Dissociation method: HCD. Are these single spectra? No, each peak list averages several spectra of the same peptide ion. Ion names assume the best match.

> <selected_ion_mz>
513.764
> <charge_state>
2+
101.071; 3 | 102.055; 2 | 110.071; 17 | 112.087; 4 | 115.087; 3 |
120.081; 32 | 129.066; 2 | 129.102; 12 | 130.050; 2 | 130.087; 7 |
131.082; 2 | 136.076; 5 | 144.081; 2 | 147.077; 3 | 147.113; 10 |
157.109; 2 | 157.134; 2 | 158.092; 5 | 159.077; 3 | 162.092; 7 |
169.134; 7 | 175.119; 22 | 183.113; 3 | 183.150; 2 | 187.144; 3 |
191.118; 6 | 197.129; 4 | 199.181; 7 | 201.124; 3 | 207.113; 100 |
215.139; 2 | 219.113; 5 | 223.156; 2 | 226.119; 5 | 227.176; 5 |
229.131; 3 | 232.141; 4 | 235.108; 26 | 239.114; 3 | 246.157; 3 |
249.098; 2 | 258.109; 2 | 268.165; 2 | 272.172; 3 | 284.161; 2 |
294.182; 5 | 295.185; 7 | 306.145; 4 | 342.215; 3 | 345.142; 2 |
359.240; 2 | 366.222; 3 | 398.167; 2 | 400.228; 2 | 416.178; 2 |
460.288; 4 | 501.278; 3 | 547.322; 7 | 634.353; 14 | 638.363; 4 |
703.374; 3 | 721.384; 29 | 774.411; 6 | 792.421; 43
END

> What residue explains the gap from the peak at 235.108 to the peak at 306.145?
The gap is 71.037, which matches alanine (A), residue mass 71.037.

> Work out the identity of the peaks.
112.087 = Imm-R-NH3, 120.081 = Imm-F, 131.082 = internal-AS-CO, 157.109 = y1-H2O, 158.092 = y1-NH3, 159.077 = internal-AS, 175.119 = y1, 187.144 = internal-TL-CO, 191.118 = internal-FA-CO, 197.129 = internal-TL-H2O, 207.113 = a2, 215.139 = internal-TL, 219.113 = internal-FA, 229.131 = y2-NH3, 235.108 = b2, 246.157 = y2, 306.145 = b3, 342.215 = y3-NH3, 359.240 = y3, 460.288 = y4, 547.322 = y5, 634.353 = y6, 703.374 = y7-H2O, 721.384 = y7, 774.411 = y8-H2O, 792.421 = y8

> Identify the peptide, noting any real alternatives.
SFASSSTLAR
Confidence in the match: confident

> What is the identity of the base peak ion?
Ion: a2. m/z: 207.113. Corresponds to the first 2 residues (SF), charge 1+, minus CO.

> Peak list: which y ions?
y1, y2, y3, y4, y5, y6, y7 and y8.